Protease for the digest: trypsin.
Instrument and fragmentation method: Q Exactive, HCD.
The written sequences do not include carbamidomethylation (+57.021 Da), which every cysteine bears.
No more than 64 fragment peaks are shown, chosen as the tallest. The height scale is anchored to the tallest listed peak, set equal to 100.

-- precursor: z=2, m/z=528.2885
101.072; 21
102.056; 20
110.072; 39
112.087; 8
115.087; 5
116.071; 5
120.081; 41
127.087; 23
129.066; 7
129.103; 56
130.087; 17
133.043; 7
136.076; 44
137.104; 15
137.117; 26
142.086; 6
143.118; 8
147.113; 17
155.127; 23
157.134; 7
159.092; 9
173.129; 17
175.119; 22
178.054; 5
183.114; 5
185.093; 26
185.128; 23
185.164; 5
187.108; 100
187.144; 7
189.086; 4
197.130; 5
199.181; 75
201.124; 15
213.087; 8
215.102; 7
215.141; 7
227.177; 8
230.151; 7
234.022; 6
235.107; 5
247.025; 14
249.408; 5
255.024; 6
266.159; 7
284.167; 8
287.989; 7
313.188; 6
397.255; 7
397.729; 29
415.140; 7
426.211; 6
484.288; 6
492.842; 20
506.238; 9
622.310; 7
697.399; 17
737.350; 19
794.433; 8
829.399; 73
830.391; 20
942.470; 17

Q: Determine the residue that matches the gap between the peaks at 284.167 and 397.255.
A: The spacing of 113.088 matches leucine or isoleucine (L/I), whose residue mass is 113.084.

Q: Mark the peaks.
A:
155.13,y1 +K[+8.0142]
284.17,y2 +E
397.26,y3 +I
484.29,y4 +S
829.40,y7 +GCQ
942.47,y8 +L
227.18,b2 +LL
137.12,y1-H2O
266.16,y2-H2O
426.21,b4-H2O
199.18,a2
101.07,imm. Q
102.06,imm. E
133.04,imm. C(cam)

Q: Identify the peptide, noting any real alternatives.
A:
1. LLGCQSIEK[+8.0142] | 0.99

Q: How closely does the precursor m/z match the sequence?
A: Computed m/z 528.2859, giving +4.9 ppm error.

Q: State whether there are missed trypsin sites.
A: The peptide contains none.

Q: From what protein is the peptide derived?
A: Protein ELYS (AHCTF1, Q8WYP5, Homo sapiens), residues 351 to 359.